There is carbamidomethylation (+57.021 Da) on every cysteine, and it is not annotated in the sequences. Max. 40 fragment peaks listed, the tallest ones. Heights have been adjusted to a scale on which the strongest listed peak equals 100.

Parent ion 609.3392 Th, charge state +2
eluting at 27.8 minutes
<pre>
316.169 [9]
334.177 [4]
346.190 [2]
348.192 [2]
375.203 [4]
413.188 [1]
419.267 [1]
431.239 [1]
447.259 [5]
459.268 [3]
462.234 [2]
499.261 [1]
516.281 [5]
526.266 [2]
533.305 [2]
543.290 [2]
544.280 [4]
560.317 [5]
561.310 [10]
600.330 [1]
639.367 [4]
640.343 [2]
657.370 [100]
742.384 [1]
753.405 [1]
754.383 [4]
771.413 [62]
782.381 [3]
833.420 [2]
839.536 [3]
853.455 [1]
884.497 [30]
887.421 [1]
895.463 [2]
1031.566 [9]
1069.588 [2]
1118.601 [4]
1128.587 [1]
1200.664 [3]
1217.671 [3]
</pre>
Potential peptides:
* VSFLNPTLNGR (high)
PTMs: none | Calculated monoisotopic mass: 1216.6564 Da | Explained intensity: 88% | Measured neutral mass: 1216.664 Da | Specificity: one end was not made by the enzyme | Residues whose order the peaks leave open: L8-R11
Peaks accounted for:
y4+ 459.27
y5+ 560.32
y6+ 657.37
y7+ 771.41
y8+ 884.50
y9+ 1031.57
y10+ 1118.60
b3+ 334.18
b4+ 447.26
b5+ 561.31
y7-H2O+ 753.41
y7-NH3+ 754.38
b3-H2O+ 316.17
b5-H2O+ 543.29
b5-NH3+ 544.28
b6-H2O+ 640.34
b7-NH3+ 742.38
a4+ 419.27
precursor-H2O++ 600.33
precursor+ 1217.67
int. SFL 348.19
int. FLN 375.20
int. SFLN 462.23

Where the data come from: Sample origin: Phytophthora nicotianae. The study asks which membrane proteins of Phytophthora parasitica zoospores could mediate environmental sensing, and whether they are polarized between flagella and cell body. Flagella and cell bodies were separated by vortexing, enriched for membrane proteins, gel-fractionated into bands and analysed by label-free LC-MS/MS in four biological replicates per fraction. Recorded for this sample: material: zoospore flagella membrane fraction; time: zoospore stage; medium: V8 liquid medium, then 2% water agar for 7 days, zoospores released in water; extract: membrane-enriched (Mem-PER), SDS-PAGE gel band in-gel tryptic digest. Cleaved with trypsin. Mass spectrometer: timsTOF Pro.